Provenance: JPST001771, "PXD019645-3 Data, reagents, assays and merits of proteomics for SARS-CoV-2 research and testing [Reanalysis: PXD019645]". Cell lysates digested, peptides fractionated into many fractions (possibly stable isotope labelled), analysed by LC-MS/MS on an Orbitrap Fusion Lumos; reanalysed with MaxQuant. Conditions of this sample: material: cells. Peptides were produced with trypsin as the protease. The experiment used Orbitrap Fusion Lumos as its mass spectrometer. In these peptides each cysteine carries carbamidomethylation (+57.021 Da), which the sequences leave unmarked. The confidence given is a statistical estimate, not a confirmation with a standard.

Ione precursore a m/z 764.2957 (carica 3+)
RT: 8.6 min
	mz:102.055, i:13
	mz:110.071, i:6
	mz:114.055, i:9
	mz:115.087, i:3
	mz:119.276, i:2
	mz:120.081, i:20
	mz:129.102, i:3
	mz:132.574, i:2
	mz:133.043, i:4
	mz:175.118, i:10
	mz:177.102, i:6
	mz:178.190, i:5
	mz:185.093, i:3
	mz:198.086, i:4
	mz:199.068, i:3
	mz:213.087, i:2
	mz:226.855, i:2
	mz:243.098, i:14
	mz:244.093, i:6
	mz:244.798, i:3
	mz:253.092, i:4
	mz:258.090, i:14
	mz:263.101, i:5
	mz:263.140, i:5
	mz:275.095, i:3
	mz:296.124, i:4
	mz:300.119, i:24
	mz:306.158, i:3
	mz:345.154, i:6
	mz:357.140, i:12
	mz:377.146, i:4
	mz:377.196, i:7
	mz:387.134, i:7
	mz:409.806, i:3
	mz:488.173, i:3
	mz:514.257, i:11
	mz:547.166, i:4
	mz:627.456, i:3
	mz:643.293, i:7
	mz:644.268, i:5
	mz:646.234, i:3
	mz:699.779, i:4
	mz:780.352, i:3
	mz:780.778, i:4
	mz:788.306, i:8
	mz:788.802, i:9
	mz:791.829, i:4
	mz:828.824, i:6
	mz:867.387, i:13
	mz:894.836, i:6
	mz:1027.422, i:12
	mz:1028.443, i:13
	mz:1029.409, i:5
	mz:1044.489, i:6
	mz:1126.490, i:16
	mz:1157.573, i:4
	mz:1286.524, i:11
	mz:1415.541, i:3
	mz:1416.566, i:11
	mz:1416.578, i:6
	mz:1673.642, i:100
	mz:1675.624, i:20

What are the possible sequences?
(+42.01)-AEGGFDPCECVCSHEHAMR
P(correct): 99%
Lower-ranked matches: none

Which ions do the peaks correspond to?
102.055 (imm. E); 110.071 (imm. H); 114.055 (b1); 120.081 (imm. F); 133.043 (imm. C(cam)); 175.118 (y1); 243.098 (b2); 244.093 (internal EGG); 300.119 (b3); 306.158 (y2); 357.140 (b4); 377.146 (internal GGFD); 377.196 (y3); 387.134 (internal PCE); 514.257 (y4); 547.166 (internal PCEC); 643.293 (y5); 646.234 (internal PCECV); 699.779 (y11-NH3^2); 780.352 (y6); 788.306 (y12^2); 788.802 (y12^2 M+1); 867.387 (y7); 1027.422 (y8); 1126.490 (y9); 1286.524 (y10); 1415.541 (y11)

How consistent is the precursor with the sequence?
Error -0.3 ppm vs. calculated m/z 764.2959.